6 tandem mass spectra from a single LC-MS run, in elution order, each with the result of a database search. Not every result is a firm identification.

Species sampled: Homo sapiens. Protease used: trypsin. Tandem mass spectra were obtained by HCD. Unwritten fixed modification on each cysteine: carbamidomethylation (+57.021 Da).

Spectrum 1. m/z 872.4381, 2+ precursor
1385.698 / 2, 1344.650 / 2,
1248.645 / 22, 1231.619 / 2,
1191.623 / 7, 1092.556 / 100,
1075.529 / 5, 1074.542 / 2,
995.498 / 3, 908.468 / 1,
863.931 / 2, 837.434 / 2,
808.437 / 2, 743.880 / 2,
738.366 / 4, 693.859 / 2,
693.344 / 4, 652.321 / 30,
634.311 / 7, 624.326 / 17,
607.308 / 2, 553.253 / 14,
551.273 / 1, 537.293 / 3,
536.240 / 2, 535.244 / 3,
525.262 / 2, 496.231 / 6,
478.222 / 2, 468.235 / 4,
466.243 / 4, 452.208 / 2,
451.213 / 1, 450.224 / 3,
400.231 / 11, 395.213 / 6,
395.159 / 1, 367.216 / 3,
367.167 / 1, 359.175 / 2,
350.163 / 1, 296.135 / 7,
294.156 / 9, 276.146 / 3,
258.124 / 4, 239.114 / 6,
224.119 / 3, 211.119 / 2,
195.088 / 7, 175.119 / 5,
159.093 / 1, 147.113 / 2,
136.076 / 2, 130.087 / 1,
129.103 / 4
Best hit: WATHGVPSAVNSHPQR
Reliability: confident, 99%
Runners-up: -
Chemical formula: C76H114N26O22
Calculated mass: 1742.8601 Da
Error: +0.9 ppm
Order not shown by the fragments: W1-A2, P14-Q15
Interpreted peaks:
* 159.093 = Imm-W
* 175.119 = y1
* 195.088 = int(HG)
* 211.119 = int(TH-CO)
* 239.114 = int(TH)
* 258.124 = b2
* 294.156 = int(HGV)
* 296.135 = int(THG)
* 359.175 = b3
* 400.231 = y3
* 468.235 = a4
* 478.222 = b4-H2O
* 496.231 = b4
* 535.244 = b5-H2O
* 537.293 = y4
* 553.253 = b5
* 624.326 = y5
* 634.311 = b6-H2O
* 652.321 = b6
* 738.366 = y6
* 743.880 = y14^2
* 837.434 = y7
* 863.931 = precursor-NH3^2
* 908.468 = y8
* 995.498 = y9
* 1074.542 = y10-H2O
* 1075.529 = y10-NH3
* 1092.556 = y10
* 1191.623 = y11
* 1231.619 = y12-NH3
* 1248.645 = y12
* 1344.650 = b13
* 1385.698 = y13

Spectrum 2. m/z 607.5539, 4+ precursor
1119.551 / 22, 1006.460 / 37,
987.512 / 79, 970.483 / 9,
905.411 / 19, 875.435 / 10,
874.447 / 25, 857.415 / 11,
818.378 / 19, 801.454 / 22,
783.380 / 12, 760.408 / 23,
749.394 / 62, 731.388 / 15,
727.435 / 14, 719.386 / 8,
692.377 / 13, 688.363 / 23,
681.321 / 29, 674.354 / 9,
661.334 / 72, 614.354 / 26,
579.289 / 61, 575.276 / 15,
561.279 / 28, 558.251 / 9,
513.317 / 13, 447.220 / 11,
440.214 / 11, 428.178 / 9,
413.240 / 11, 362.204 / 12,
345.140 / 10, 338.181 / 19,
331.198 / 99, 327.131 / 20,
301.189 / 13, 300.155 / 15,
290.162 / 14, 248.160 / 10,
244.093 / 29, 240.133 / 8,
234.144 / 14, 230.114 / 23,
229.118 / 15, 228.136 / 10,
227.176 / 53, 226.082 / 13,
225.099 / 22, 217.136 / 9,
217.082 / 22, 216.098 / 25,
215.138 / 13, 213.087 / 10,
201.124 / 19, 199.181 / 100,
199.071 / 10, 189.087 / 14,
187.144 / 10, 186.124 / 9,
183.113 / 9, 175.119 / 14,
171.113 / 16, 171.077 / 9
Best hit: HSLPSGLGLSETQITSHGFDNTK selected as M+1
Reliability: fairly confident, 85%
Runners-up: something unlisted (doubtful, 15%)
Chemical formula: C104H164N30O37
Calculated mass: 2425.1874 Da
Order not shown by the fragments: H1-S2, P4-G6, L9-Q13, G18-D20, T22-K23
Interpreted peaks:
* 225.099 = b2
* 228.136 = int(GLG)
* 230.114 = y4-H2O^2
* 248.160 = y2
* 338.181 = b3
* 362.204 = y3
* 561.279 = b6-H2O
* 579.289 = b6
* 681.321 = y6
* 692.377 = b7
* 731.388 = b8-H2O
* 749.394 = b8
* 818.378 = y7
* 905.411 = y8
* 1006.460 = y9
* 1119.551 = y10
Likely also present: NETLGGTCLNVGCIPSK/3 at m/z 607.29, with y2 234.144, b2 244.093, y3 331.198, b3 345.140, y6 661.334, y7 760.408, y8 874.447

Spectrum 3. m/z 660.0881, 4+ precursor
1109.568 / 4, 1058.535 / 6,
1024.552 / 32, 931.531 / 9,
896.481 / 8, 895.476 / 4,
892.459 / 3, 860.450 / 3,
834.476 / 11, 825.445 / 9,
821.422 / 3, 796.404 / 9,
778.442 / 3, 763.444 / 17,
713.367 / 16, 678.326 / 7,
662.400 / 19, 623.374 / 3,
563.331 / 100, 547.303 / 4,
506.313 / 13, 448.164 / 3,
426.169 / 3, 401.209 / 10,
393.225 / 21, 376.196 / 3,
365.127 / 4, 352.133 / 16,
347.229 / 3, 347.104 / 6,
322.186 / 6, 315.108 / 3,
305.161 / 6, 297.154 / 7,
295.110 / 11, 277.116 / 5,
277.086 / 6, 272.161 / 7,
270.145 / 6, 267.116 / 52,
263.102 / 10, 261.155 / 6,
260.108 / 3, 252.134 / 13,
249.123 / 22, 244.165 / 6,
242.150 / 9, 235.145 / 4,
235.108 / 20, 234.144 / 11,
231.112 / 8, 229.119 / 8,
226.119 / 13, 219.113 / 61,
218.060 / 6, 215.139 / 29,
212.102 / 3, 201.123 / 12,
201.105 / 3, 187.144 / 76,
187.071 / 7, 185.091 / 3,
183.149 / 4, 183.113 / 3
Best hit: TLGECGFTSQTARPQAPATVGLAFR selected as M+1
Reliability: fairly confident, 90%
Runners-up: -
Chemical formula: C114H182N34O36S
Calculated mass: 2635.3177 Da
Order not shown by the fragments: T1-L2, C5-Q10, T11-A16, F24-R25
Interpreted peaks:
* 183.113 = int(TV-H2O)
* 187.071 = int(GE)
* 187.144 = a2
* 201.123 = int(TV)
* 215.139 = b2
* 218.060 = int(CG)
* 219.113 = int(AF)
* 226.119 = int(PQ)
* 231.112 = int(FT-H2O)
* 242.150 = int(GLA)
* 244.165 = a3
* 249.123 = int(FT)
* 252.134 = int(PAT-H2O)
* 270.145 = int(PAT)
* 272.161 = b3
* 297.154 = int(PQA)
* 305.161 = y2-NH3
* 322.186 = y2
* 347.104 = int(GEC)
* 365.127 = int(CGF)
* 376.196 = y3-NH3
* 393.225 = y3
* 401.209 = b4
* 506.313 = y4
* 563.331 = y5
* 662.400 = y6
* 763.444 = y7
* 778.442 = y15^2
* 834.476 = y8
* 931.531 = y9
* 1109.568 = y21-H2O^2

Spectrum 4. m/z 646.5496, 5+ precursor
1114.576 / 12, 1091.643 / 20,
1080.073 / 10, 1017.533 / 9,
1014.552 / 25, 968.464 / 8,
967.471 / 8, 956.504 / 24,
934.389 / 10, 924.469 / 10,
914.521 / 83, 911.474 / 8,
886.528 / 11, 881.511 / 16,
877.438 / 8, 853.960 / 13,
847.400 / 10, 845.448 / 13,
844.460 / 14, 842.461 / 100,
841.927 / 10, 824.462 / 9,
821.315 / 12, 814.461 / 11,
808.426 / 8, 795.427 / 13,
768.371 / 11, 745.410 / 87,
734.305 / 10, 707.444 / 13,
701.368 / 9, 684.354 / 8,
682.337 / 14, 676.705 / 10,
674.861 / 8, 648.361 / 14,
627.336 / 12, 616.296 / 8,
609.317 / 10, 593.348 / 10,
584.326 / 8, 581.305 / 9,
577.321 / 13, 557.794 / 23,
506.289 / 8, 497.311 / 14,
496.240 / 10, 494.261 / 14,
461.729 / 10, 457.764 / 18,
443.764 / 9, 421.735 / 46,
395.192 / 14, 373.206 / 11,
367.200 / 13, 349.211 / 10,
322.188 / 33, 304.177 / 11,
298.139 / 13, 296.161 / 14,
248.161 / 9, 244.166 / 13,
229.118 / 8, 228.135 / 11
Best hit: ALHPREPLPPIQQHIWNMLNPPAEVTTK selected as M+1
Reliability: fairly confident, 90%
Runners-up: -
Chemical formula: C147H231N41O39S
Calculated mass: 3226.7074 Da
Order not shown by the fragments: A1-H3, P4-L8, P10-N17, E24-V25, T27-K28
Interpreted peaks:
* 228.135 = int(LN)
* 229.118 = int(EV)
* 248.161 = y2
* 298.139 = int(PAE)
* 304.177 = b3-H2O
* 322.188 = b3
* 349.211 = y3
* 373.206 = y7^2
* 395.192 = int(PPAE)
* 421.735 = y8^2
* 457.764 = b8^2
* 494.261 = int(PPAEV)
* 506.289 = b9^2
* 577.321 = y5
* 648.361 = y6
* 676.705 = b17^3
* 745.410 = y7
* 824.462 = y8-H2O
* 842.461 = y8
* 886.528 = a8
* 914.521 = b8
* 956.504 = y9
* 1014.552 = b17^2
* 1080.073 = b18^2

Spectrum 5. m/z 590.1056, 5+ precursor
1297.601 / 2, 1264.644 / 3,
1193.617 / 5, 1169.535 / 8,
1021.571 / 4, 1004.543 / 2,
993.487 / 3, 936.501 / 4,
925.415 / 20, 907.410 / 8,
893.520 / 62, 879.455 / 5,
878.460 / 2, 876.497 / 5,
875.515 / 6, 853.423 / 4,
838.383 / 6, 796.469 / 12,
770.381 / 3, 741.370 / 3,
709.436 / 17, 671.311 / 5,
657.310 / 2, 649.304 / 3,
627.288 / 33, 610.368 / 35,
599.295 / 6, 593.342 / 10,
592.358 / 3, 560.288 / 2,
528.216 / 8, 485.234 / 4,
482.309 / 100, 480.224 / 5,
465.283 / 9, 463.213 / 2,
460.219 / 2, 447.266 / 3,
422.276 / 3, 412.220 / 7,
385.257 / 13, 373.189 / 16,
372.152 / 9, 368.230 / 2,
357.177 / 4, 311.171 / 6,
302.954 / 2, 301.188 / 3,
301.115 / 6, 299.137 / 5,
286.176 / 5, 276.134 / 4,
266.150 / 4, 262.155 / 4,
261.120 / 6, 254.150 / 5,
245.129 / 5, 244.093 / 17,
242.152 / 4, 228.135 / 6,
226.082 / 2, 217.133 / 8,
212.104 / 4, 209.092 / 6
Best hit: FGGEHVPNSPFQVTALAGDQPSVQPPLR selected as M+1
Reliability: fairly confident, 90%
Runners-up: -
Chemical formula: C132H201N37O40
Calculated mass: 2944.4832 Da
Order not shown by the fragments: F1-H5, P7-N8, P10-F11, V13-A17, G18-D19, P26-R28
Interpreted peaks:
* 212.104 = int(PN)
* 217.133 = int(PF-CO)
* 228.135 = int(QV)
* 242.152 = int(LAG)
* 244.093 = int(DQ)
* 245.129 = int(PF)
* 276.134 = int(FQ)
* 286.176 = int(TAL)
* 299.137 = int(PNS)
* 301.115 = int(GDQ)
* 311.171 = int(VPN)
* 357.177 = int(LAGD)
* 368.230 = y3-NH3
* 372.152 = int(AGDQ)
* 373.189 = int(PFQ)
* 385.257 = y3
* 412.220 = int(QPSV)
* 447.266 = y8^2
* 460.219 = int(SPFQ)
* 463.213 = b9^2
* 465.283 = y4-NH3
* 482.309 = y4
* 528.216 = b5
* 560.288 = y10-NH3^2
* 593.342 = y5-NH3
* 599.295 = a6
* 610.368 = y5
* 627.288 = b6
* 649.304 = b12^2
* 671.311 = int(PNSPFQ)
* 709.436 = y6
* 796.469 = y7
* 838.383 = b8
* 875.515 = y8-H2O
* 876.497 = y8-NH3
* 893.520 = y8
* 907.410 = b9-H2O
* 925.415 = b9
* 1004.543 = y9-NH3
* 1021.571 = y9
* 1169.535 = b11
* 1193.617 = y11
* 1297.601 = b12

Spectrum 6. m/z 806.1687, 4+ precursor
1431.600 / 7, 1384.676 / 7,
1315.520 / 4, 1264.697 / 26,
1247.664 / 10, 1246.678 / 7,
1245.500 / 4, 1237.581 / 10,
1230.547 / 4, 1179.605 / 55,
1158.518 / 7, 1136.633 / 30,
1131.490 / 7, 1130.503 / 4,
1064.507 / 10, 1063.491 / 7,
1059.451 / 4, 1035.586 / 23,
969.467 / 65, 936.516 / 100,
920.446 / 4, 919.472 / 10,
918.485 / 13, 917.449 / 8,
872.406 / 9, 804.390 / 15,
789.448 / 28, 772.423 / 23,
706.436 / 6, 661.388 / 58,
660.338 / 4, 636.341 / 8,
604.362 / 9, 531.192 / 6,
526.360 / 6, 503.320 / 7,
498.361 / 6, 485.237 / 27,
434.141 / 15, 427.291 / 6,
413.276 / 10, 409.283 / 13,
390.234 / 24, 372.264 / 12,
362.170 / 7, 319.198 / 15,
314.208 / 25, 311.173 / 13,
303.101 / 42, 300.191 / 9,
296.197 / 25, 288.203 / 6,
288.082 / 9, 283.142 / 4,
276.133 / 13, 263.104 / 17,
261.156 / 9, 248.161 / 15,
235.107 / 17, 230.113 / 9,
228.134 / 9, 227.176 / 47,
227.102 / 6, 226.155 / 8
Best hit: LLSLVDSAGQRDETGNNSVQTVFQGTLAATK selected as M+1
Reliability: leaning, 80%
Runners-up: something unlisted (doubtful, 20%)
Interpreted peaks:
* 227.176 = b2
* 228.134 = int(VQ)
* 230.113 = int(QT)
* 248.161 = y2
* 276.133 = int(FQ)
* 296.197 = b3-H2O
* 300.191 = int(SLV)
* 314.208 = b3
* 319.198 = y3
* 390.234 = y4
* 409.283 = b4-H2O
* 413.276 = int(LSLV)
* 427.291 = b4
* 503.320 = y5
* 526.360 = b5
* 604.362 = y6
* 661.388 = y7
* 772.423 = y8-NH3
* 789.448 = y8
* 920.446 = b18-H2O^2
* 936.516 = y9
* 1035.586 = y10
* 1136.633 = y11
* 1246.678 = y12-H2O
* 1247.664 = y12-NH3
* 1264.697 = y12